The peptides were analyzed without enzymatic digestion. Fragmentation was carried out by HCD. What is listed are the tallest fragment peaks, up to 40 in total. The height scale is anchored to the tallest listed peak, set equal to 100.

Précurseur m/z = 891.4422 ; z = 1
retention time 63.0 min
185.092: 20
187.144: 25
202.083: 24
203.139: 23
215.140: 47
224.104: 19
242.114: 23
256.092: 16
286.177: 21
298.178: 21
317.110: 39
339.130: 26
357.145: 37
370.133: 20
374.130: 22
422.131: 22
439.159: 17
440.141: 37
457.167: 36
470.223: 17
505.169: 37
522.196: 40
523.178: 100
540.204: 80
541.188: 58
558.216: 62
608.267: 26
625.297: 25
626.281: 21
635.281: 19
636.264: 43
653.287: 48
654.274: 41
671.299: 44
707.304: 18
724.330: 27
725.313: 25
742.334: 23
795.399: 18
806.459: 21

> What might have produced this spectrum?
SNDGTTLAI
Confidence: 99%

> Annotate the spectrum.
558.216 [b6-H2O] | 671.299 [b7-H2O] | 317.110 [b3] | 457.167 [b5-H2O] | 202.083 [b2] | 203.139 [y2] | 742.334 [b8-H2O] | 374.130 [b4] | 286.177 [int. TLA]

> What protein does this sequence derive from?
Mitotic checkpoint protein BUB3 (BUB3, O43684), residues 285 to 293.

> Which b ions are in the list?
b2, b3 and b4.

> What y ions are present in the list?
y2.